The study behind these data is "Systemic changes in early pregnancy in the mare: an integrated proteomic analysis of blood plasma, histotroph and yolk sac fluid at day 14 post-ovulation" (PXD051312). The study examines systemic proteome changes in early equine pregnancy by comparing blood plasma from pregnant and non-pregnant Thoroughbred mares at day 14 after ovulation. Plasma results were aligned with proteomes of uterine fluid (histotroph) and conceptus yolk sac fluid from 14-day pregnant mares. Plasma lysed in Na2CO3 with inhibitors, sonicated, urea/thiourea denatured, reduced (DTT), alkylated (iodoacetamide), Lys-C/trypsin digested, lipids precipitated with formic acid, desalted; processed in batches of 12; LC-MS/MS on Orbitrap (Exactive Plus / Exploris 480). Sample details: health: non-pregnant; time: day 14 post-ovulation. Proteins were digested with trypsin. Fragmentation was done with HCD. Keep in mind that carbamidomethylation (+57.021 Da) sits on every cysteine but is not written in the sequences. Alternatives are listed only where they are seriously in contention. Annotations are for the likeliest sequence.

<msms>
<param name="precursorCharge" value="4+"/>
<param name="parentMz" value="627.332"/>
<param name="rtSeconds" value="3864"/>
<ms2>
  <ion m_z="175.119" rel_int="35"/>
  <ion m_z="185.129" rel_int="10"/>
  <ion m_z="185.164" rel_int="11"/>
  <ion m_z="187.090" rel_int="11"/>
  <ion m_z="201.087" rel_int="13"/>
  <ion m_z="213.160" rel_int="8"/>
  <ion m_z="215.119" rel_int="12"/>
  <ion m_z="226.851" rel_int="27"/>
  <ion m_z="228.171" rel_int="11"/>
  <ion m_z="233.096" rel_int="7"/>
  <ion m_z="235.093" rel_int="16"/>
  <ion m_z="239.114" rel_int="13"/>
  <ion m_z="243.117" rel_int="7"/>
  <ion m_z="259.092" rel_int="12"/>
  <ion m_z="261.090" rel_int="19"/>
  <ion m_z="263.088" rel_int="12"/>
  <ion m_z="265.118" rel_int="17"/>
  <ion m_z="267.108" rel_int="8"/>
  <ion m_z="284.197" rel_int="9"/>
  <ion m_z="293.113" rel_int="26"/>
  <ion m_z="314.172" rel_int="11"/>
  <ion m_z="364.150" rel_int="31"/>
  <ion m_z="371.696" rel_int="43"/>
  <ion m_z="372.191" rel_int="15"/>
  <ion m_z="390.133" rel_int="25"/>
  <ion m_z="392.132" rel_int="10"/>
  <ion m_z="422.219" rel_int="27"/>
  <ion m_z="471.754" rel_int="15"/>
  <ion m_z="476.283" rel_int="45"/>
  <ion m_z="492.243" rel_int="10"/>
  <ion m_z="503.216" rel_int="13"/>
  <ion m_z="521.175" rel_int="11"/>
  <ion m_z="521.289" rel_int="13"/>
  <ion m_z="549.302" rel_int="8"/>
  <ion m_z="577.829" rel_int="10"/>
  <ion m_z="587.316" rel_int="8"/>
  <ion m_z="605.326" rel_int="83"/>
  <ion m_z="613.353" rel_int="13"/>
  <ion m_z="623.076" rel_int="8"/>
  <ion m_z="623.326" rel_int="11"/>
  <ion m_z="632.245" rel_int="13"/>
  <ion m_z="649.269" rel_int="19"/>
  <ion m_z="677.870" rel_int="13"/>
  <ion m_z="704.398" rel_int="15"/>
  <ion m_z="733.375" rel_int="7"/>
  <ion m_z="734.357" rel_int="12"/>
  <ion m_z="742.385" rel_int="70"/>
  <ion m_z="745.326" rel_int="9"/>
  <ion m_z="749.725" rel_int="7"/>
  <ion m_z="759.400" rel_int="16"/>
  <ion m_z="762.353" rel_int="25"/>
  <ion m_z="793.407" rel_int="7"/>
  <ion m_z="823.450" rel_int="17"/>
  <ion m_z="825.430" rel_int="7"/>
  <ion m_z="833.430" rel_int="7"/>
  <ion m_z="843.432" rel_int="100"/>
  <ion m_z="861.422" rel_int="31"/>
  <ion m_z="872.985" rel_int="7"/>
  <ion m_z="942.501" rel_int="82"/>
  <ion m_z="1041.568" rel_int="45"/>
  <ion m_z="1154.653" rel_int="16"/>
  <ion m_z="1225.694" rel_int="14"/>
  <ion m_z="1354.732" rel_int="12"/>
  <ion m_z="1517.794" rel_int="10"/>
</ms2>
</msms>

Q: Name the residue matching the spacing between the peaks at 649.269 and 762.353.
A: The spacing comes out at 113.084. That corresponds to leucine or isoleucine (L/I), residue mass 113.084.

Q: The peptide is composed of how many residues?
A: 21 residues in total.

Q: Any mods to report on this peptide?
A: Modifications to report: none.

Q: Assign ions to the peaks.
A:
y1 +R: 175.119
y4 +STI: 476.283
y5 +E: 605.326
y6 +H: 742.385
y6^2: 371.696
y7 +T: 843.432
y7^2: 422.219
y8 +V: 942.501
y8^2: 471.754
y9 +V: 1041.568
y9^2: 521.289
y10 +L: 1154.653
y10^2: 577.829
y11 +A: 1225.694
y11^2: 613.353
y12 +E: 1354.732
y12^2: 677.870
y13 +Y: 1517.794
y13^2: 759.400
y14^2 +K: 823.450
y14^3: 549.302
y15^2 +V: 872.985
y19^3: 749.725
y20^3 +M: 793.407
b5: 649.269
b6 +I: 762.353
b7 +V: 861.422
b12^2: 733.375
y5-H2O: 587.316
b2-NH3: 243.117
b3-H2O^2: 187.090
b5-NH3: 632.245
b6-NH3: 745.326
a6: 734.357
a7: 833.430
precursor-NH3^4: 623.076
AL internal: 185.129
IV-CO internal: 185.164
EA internal: 201.087
IV internal: 213.160
VK internal: 228.171
ME-CO internal: 233.096
MM-CO internal: 235.093
TH internal: 239.114
EE internal: 259.092
ME internal: 261.090
MM internal: 263.088
YE-CO internal: 265.118
HE internal: 267.108
ALV internal: 284.197
YE internal: 293.113
EAL internal: 314.172
YEA internal: 364.150
MEE internal: 390.133
MME internal: 392.132
KYEA internal: 492.243
MEEI internal: 503.216
MMEE internal: 521.175
precursor-NH3^4+i: 623.326

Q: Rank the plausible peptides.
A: KMMEEIVKYEALVVTHESTIR [firm]

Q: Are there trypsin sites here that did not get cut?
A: Cleavage was missed after K1 and K8, for a total of 2.